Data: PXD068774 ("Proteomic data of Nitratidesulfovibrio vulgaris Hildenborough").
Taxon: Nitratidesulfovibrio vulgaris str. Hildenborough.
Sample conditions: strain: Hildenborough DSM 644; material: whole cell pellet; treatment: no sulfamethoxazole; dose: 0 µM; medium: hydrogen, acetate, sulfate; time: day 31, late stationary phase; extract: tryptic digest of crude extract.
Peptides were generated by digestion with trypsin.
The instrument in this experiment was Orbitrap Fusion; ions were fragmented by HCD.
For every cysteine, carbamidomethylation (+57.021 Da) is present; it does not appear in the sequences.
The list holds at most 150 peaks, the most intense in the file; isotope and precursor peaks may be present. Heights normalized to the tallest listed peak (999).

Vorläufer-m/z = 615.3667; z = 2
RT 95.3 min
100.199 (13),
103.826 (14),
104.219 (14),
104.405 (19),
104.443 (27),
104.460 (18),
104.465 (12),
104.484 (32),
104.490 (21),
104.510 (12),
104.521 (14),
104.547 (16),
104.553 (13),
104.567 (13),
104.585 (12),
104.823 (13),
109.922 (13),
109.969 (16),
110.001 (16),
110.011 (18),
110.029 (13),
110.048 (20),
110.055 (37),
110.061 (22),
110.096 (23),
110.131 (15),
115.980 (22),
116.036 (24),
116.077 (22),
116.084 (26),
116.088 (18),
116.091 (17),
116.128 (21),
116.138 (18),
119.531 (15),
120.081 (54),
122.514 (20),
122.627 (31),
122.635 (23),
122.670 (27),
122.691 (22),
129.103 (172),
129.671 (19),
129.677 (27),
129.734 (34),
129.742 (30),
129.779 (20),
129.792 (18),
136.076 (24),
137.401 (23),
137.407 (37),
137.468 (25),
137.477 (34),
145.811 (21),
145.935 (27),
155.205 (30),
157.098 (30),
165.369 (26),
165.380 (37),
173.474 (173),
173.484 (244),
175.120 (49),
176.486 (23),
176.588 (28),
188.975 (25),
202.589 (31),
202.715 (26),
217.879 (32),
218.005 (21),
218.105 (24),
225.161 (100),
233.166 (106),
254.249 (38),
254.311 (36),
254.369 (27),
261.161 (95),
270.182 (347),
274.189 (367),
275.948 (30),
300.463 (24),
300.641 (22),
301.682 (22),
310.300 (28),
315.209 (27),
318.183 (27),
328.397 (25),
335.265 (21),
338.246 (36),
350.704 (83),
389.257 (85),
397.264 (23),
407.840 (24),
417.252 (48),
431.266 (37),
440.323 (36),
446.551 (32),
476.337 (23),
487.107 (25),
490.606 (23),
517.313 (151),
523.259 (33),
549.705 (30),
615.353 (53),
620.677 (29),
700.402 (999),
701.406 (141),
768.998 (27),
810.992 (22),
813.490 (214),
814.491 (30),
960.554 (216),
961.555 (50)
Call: GVLFIPTLDVR, almost certain
Modified residues: none
Elemental formula: C58H96N14O15
Theoretical neutral mass: 1228.7180 Da
Matched intensity: 52%
Bond coverage: 6 of 10
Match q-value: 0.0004
Protein: Hydantoinase/oxoprolinase family protein (DVU_2240, Q729V7)
Species: Nitratidesulfovibrio vulgaris
Explained peaks: 175.120 [y1], 274.189 [y2], 700.402 [y6], 350.704 [y6++], 813.490 [y7], 960.554 [y8], 157.098 [b2], 270.182 [b3], 417.252 [b4], 129.103 [a2], 389.257 [a4], 233.166 [int. LF-CO], 261.161 [int. LF], 120.081 [imm. F], 701.406 [y6 isotope], 814.491 [y7 isotope], 961.555 [y8 isotope]